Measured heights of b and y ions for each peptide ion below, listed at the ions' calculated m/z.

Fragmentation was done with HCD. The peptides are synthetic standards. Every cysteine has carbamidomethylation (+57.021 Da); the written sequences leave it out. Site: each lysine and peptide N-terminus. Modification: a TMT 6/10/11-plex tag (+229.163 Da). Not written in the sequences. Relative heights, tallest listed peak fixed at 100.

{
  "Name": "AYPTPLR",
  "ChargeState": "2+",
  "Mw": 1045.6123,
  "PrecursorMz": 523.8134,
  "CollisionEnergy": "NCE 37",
  "mz_values": [175.119, 288.203, 301.207, 385.256, 464.271, 486.303, 561.323, 583.356, 662.371, 746.420, 872.508],
  "intensity_values": [100, 6, 38, 10, 63, 2, 4, 30, 62, 23, 24],
  "ion": ["y1+", "y2+", "b1+", "y3+", "b2+", "y4+", "b3+", "y5+", "b4+", "y6+", "b6+"]
}

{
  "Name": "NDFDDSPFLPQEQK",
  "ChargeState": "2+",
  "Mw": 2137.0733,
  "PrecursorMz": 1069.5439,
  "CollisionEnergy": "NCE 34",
  "mz_values": [344.213, 376.276, 459.240, 504.334, 606.308, 633.377, 721.335, 761.435, 836.362, 858.488, 923.394, 971.572, 1020.447, 1118.641, 1167.516, 1215.693, 1280.600, 1302.725, 1417.752, 1532.779],
  "intensity_values": [11, 22, 34, 22, 7, 14, 30, 4, 67, 100, 21, 11, 2, 2, 15, 10, 16, 11, 3, 1],
  "ion": ["b1+", "y1+", "b2+", "y2+", "b3+", "y3+", "b4+", "y4+", "b5+", "y5+", "b6+", "y6+", "b7+", "y7+", "b8+", "y8+", "b9+", "y9+", "y10+", "y11+"]
}

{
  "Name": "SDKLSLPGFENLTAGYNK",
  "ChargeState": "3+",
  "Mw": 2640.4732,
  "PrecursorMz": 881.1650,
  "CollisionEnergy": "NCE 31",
  "mz_values": [317.202, 327.195, 376.276, 391.224, 395.247, 432.229, 441.748, 451.789, 490.319, 495.305, 498.290, 551.847, 600.374, 628.884, 653.382, 693.367, 702.419, 710.403, 766.940, 770.404, 781.441, 789.487, 823.961, 826.946, 870.462, 880.503, 882.488, 902.571, 931.027, 966.546, 989.603, 995.057, 995.572, 1076.588, 1102.687, 1105.633, 1109.615, 1133.610, 1163.146, 1238.658, 1256.761, 1385.726, 1403.830, 1442.748, 1532.872, 1539.800, 1646.915, 1652.885, 1739.917, 1760.000],
  "intensity_values": [2, 1, 17, 1, 4, 17, 3, 8, 33, 32, 1, 83, 8, 19, 22, 2, 28, 92, 50, 37, 80, 3, 100, 3, 1, 79, 93, 6, 45, 23, 16, 18, 35, 8, 56, 10, 23, 4, 1, 13, 4, 4, 4, 6, 6, 26, 2, 1, 1, 2],
  "ion": ["b1+", "y3++", "y1+", "y5++", "b3++", "b2+", "y6++", "b4++", "y2+", "b5++", "y7++", "b6++", "b7++", "b8++", "y3+", "y10++", "b9++", "y4+", "b10++", "y12++", "y5+", "b3+", "b11++", "y13++", "y14++", "b12++", "y6+", "b4+", "b13++", "b14++", "b5+", "b15++", "y7+", "b16++", "b6+", "y16++", "y8+", "b17++", "y17++", "y9+", "b8+", "y10+", "b9+", "y11+", "b10+", "y12+", "b11+", "y13+", "y14+", "b12+"]
}

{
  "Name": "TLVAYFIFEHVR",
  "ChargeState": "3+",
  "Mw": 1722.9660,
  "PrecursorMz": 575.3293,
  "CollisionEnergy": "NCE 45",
  "mz_values": [175.119, 206.127, 274.187, 331.218, 411.246, 444.302, 540.289, 543.370, 614.407, 687.357, 777.471, 800.441, 924.539, 947.510],
  "intensity_values": [30, 5, 11, 28, 26, 60, 16, 82, 100, 41, 28, 18, 4, 5],
  "ion": ["y1+", "y3++", "y2+", "b1+", "y3+", "b2+", "y4+", "b3+", "b4+", "y5+", "b5+", "y6+", "b6+", "y7+"]
}

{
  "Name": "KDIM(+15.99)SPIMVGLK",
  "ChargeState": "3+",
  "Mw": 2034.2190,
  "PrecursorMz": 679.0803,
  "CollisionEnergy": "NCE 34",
  "mz_values": [351.731, 376.276, 408.273, 481.791, 489.360, 493.817, 525.307, 546.381, 573.833, 587.428, 630.375, 645.450, 695.896, 702.455, 745.430, 773.940, 776.490, 815.539, 889.574, 962.575, 986.627, 1073.659],
  "intensity_values": [65, 41, 18, 24, 22, 12, 29, 100, 10, 2, 57, 51, 39, 8, 16, 10, 43, 4, 6, 2, 20, 6],
  "ion": ["b2++", "y1+", "b3++", "b4++", "y2+", "y7++", "b5++", "y3+", "b6++", "b1+", "b7++", "y4+", "b8++", "b2+", "b9++", "b10++", "y5+", "b3+", "y6+", "b4+", "y7+", "y8+"]
}

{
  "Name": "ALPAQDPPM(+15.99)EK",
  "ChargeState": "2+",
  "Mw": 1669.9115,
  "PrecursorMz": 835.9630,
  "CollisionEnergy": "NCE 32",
  "mz_values": [301.207, 376.276, 414.291, 423.733, 505.318, 511.344, 582.381, 629.321, 652.354, 685.863, 710.440, 749.406, 825.467, 846.459, 922.520, 961.486, 1089.545, 1257.635, 1370.719],
  "intensity_values": [40, 11, 76, 5, 4, 2, 6, 3, 1, 2, 9, 4, 100, 69, 1, 3, 1, 12, 1],
  "ion": ["b1+", "y1+", "b2+", "y5++", "y2+", "b3+", "b4+", "y9++", "y3+", "y10++", "b5+", "y4+", "b6+", "y5+", "b7+", "y6+", "y7+", "y9+", "y10+"]
}

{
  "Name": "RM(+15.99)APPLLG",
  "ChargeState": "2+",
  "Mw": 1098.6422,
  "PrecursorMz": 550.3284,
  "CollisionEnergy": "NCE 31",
  "mz_values": [189.123, 351.202, 386.271, 399.260, 399.728, 456.270, 496.313, 512.812, 567.350, 604.344, 701.397, 911.533],
  "intensity_values": [29, 18, 4, 5, 44, 100, 39, 78, 2, 15, 2, 34],
  "ion": ["y2+", "b4++", "b1+", "y4+", "b5++", "b6++", "y5+", "b7++", "y6+", "b3+", "b4+", "b6+"]
}

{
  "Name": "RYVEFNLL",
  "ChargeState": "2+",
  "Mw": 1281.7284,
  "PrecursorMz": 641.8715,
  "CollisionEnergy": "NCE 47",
  "mz_values": [132.102, 245.186, 386.271, 389.226, 462.761, 519.782, 549.335, 648.403, 777.446, 924.514, 1038.557],
  "intensity_values": [12, 6, 33, 100, 17, 21, 10, 12, 49, 9, 16],
  "ion": ["y1+", "y2+", "b1+", "b4++", "b5++", "b6++", "b2+", "b3+", "b4+", "b5+", "b6+"]
}

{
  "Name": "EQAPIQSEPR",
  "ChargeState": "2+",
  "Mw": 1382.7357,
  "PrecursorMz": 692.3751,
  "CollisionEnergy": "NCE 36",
  "mz_values": [175.119, 272.172, 359.213, 401.214, 487.271, 488.246, 558.308, 616.305, 655.361, 729.389, 768.445, 826.442, 896.504, 897.479, 983.536, 1025.537, 1112.578],
  "intensity_values": [18, 100, 26, 1, 36, 5, 58, 5, 8, 2, 29, 34, 20, 25, 14, 26, 41],
  "ion": ["y1+", "y2+", "b1+", "y3+", "b2+", "y4+", "b3+", "y5+", "b4+", "y6+", "b5+", "y7+", "b6+", "y8+", "b7+", "y9+", "b8+"]
}

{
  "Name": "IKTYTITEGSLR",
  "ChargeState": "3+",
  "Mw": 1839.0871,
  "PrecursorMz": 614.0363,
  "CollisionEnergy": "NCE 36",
  "mz_values": [175.119, 288.203, 343.254, 350.760, 401.284, 432.257, 482.815, 533.339, 561.299, 589.881, 640.405, 662.347, 704.926, 733.437, 749.427, 775.431, 776.953, 833.495, 876.479, 1039.542, 1140.589],
  "intensity_values": [100, 12, 15, 18, 24, 61, 42, 59, 19, 61, 39, 52, 42, 66, 53, 20, 44, 37, 39, 19, 30],
  "ion": ["y1+", "y2+", "b1+", "b2++", "b3++", "y4+", "b4++", "b5++", "y5+", "b6++", "b7++", "y6+", "b8++", "b9++", "y11++", "y7+", "b10++", "b11++", "y8+", "y9+", "y10+"]
}

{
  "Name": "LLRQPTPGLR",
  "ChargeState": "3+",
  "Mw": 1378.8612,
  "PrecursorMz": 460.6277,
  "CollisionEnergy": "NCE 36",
  "mz_values": [175.119, 221.642, 288.203, 306.723, 320.692, 343.254, 345.224, 370.753, 419.279, 442.277, 456.338, 462.772, 469.803, 518.329, 519.314, 543.325, 546.840, 603.382, 640.378, 768.436, 938.598, 1092.673],
  "intensity_values": [69, 11, 3, 72, 4, 34, 7, 20, 3, 100, 27, 3, 26, 3, 12, 16, 83, 27, 79, 18, 4, 8],
  "ion": ["y1+", "y4++", "y2+", "b3++", "y6++", "b1+", "y3+", "b4++", "b5++", "y4+", "b2+", "y8++", "b6++", "b7++", "y9++", "y5+", "b8++", "b9++", "y6+", "y7+", "b6+", "b8+"]
}

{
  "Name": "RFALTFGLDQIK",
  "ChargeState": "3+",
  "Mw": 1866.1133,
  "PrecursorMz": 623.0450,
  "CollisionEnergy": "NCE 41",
  "mz_values": [193.639, 267.173, 302.692, 359.234, 376.276, 386.271, 409.758, 451.779, 483.292, 489.360, 511.803, 533.340, 568.345, 604.377, 617.418, 625.858, 689.888, 717.461, 732.445, 818.509, 845.529, 902.551, 965.577, 1022.598, 1049.619, 1135.682, 1250.709, 1378.768],
  "intensity_values": [5, 3, 7, 7, 100, 8, 17, 2, 12, 47, 40, 2, 7, 7, 27, 45, 7, 9, 28, 9, 3, 8, 4, 19, 2, 2, 12, 2],
  "ion": ["b1++", "b2++", "b3++", "b4++", "y1+", "b1+", "b5++", "y6++", "b6++", "y2+", "b7++", "b2+", "b8++", "b3+", "y3+", "b9++", "b10++", "b4+", "y4+", "b5+", "y5+", "y6+", "b6+", "b7+", "y7+", "b8+", "b9+", "b10+"]
}

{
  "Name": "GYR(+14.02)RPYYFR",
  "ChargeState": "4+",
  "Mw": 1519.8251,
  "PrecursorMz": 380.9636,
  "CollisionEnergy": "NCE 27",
  "mz_values": [175.119, 243.129, 259.496, 287.192, 310.690, 322.187, 373.187, 400.556, 449.578, 450.255, 451.238, 485.251, 600.330, 648.314, 745.367],
  "intensity_values": [28, 2, 21, 14, 14, 100, 11, 17, 7, 12, 100, 70, 2, 12, 11],
  "ion": ["y1+", "y3++", "b4+++", "b1+", "b3++", "y2+", "y5++", "b7+++", "b8+++", "b2+", "y6++", "y3+", "b7++", "y4+", "y5+"]
}